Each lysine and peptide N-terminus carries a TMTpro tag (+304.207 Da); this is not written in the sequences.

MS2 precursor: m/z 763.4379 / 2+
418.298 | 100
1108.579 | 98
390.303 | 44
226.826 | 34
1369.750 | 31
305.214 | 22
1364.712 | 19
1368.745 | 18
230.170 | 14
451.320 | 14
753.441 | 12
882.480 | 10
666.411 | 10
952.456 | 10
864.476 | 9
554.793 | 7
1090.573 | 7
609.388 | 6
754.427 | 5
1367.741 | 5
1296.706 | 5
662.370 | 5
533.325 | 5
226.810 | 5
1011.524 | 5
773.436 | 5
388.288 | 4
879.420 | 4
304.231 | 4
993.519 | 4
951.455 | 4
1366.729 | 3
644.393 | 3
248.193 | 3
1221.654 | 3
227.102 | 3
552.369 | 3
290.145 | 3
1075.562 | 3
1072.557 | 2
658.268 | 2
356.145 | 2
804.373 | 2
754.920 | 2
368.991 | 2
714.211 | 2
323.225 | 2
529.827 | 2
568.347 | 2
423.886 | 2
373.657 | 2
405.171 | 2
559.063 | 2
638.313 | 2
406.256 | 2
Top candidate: IPQ[+0.9840]ESGGTK
P(correct): 0.99
Lower-ranked matches: none
Modified residues: deamidation on Q3
Elemental formula: C54[13C]14H114N12[15N]4O22
Monoisotopic mass: 1524.8645 Da
Mass error: -2.1 ppm
Explained intensity: 64%
Peak labels: 418.298 is b1, 1108.579 is y8, 390.303 is a1, 305.214 is tag ion, 451.320 is y1, 753.441 is y5, 882.480 is y6, 666.411 is y4, 864.476 is y6-H2O, 554.793 is y8^2, 1090.573 is y8-H2O, 609.388 is y3, 754.427 is precursor-H2O^2, 1011.524 is y7, 773.436 is b4, 993.519 is y7-H2O, 644.393 is b3, 227.102 is int. PQ[+0.9840], 552.369 is y2, 1075.562 is b8, 356.145 is int. PQ[+0.9840]E, 754.920 is precursor-NH3^2

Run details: Protein digestion was performed with trypsin. Note that the instrument was Orbitrap Fusion Lumos.